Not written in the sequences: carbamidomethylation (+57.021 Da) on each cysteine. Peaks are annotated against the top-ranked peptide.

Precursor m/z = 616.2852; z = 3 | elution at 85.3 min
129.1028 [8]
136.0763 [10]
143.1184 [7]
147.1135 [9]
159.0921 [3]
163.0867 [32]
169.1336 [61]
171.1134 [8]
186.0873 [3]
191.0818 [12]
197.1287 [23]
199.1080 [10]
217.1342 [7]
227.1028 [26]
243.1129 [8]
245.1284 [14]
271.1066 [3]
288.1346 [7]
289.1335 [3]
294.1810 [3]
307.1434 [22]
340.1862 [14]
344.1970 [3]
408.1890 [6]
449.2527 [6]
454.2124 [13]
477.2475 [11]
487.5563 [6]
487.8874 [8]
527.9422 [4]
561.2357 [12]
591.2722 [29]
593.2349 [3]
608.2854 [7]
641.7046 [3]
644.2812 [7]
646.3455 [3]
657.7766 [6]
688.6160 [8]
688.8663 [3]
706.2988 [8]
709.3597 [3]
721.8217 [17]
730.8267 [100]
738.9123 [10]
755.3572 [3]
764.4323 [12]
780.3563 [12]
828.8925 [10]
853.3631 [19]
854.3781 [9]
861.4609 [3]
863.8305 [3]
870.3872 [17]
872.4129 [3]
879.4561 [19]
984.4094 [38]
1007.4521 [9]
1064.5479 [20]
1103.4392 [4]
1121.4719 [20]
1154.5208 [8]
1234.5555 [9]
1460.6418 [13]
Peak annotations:
730.8267,y11^2
169.1336,int PV-CO
984.4094,y7
163.0867,a1
591.2722,y4
227.1028,int PE
197.1287,int PV
307.1434,y2
1121.4719,y8
853.3631,y6
721.8217,y11-H2O^2
340.1862,int PEL
454.2124,y3
1460.6418,y11
191.0818,b1
561.2357,y8^2
780.3563,y12^2
477.2475,int PELH
828.8925,y13^2
199.1080,int PE-CO
1234.5555,y9
147.1135,y1
129.1028,y1-H2O
487.8874,y11^3+i
706.2988,y5
608.2854,int PELHM
288.1346,b2
487.5563,y11^3
755.3572,int PELHMF
294.1810,int PVP
289.1335,y2-H2O
Proposed peptide: [Carbamyl]-FPVPELHMFDHFCK
Probability correct: 0.99
Other candidates: nothing close
PTMs: carbamylation on the N-terminus; Molecular formula: C86H119N21O21S2; Calculated mass: 1845.8331 Da; Matched intensity: 71%; Bonds covered: 12 of 13; From protein: Zinc finger protein 592 (ZNF592, Q92610); Measured neutral mass: 1845.834 Da; Order not fixed by the main ion series: P4-E5

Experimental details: Species: Homo sapiens. Sample details: strain: U2OS; treatment: untreated; time: 0 h; extract: His10-SUMO-2 conjugate purification (denaturing). Digestion: trypsin. Dissociation method: HCD.